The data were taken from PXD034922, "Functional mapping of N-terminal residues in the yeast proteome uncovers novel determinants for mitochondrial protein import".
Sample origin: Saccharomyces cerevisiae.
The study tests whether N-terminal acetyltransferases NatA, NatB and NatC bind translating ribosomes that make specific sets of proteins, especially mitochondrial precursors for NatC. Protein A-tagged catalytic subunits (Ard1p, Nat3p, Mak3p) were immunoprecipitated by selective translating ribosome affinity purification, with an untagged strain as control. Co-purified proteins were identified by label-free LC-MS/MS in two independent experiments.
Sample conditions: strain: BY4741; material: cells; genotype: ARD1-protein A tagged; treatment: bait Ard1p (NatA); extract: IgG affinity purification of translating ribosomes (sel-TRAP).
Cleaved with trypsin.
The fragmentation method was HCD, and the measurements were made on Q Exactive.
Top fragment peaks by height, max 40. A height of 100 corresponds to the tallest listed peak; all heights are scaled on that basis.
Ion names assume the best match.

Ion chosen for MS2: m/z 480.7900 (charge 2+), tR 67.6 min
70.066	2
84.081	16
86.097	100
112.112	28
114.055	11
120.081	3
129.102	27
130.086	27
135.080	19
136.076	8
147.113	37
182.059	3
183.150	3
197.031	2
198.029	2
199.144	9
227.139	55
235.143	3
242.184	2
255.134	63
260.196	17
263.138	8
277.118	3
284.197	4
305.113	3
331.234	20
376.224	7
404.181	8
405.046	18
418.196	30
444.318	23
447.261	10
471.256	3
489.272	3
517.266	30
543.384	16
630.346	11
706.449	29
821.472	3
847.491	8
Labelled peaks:
147.11  y1
260.20  y2
331.23  y3
444.32  y4
543.38  y5
706.45  y6
821.47  y7
255.13  b2
418.20  b3
517.27  b4
630.35  b5
129.10  y1-18
130.09  y1-17
242.18  y2-18
112.11  a1
227.14  a2
489.27  a4
235.14  int(YV-28)
263.14  int(YV)
284.20  int(VLA)
376.22  int(YVL)
447.26  int(YVLA)
84.08  immonium K-17
86.10  immonium L/I
136.08  immonium Y
Possible peptides:
1. [+26.0157]-LDYVLALK	strong, 85%
PTMs: an acetaldehyde adduct on the N-terminus | Matched intensity: 86% | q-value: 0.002 | Order not shown by the fragments: none